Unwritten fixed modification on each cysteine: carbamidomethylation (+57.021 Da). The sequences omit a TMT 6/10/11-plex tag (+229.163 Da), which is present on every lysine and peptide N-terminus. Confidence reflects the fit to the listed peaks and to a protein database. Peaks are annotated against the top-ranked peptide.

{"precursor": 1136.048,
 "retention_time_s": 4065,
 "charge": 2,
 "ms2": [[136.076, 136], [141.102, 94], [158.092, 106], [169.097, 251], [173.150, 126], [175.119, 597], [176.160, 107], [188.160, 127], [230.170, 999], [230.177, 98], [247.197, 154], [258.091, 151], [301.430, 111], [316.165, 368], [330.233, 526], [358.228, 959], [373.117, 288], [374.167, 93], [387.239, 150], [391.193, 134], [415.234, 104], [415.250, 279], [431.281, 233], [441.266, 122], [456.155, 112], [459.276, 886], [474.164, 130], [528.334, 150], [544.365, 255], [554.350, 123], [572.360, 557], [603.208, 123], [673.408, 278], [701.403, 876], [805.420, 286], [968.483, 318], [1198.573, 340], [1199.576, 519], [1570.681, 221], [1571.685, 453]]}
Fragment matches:
ion	m/z
tag ion	230.17
b1	358.23
b2	459.28
b4	701.40
y1	175.12
b3	572.36
a1	330.23
int PAF	316.17
y10	1198.57
y8	968.48
int PCD	373.12
y7	805.42
a4	673.41
a3	544.37
int PA	169.10
a2	431.28
y13	1570.68
int PC	258.09
Imm-Y	136.08
y3	391.19
int PCDT	474.16
b3-H2O	554.35
int PCDTE	603.21
b2-H2O	441.27
y1-NH3	158.09
int PAFV	415.23
int PA-CO	141.10
y3-NH3	374.17
Sequence: QTLEPCDTEYPAFVSER - very strong, 99%
Modified residues: only the fixed ones
Formula: C96[13C]4H152N23[15N]O34S
Theoretical neutral mass: 2270.0728 Da
Matched intensity: 80%
Taxon: Mus musculus

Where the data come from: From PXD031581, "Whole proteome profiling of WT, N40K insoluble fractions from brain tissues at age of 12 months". The material is from Mus musculus. Conditions of this sample: run type: fraction series; material: hippocampus; time: 12 months of age; extract: RIPA-insoluble fraction (8 M urea, 2% SDS); tmt mix: wild type and N40K transgenic; fraction: 29. The protein sample was treated with trypsin for digestion. Which instrument and fragmentation? Q Exactive HF and HCD.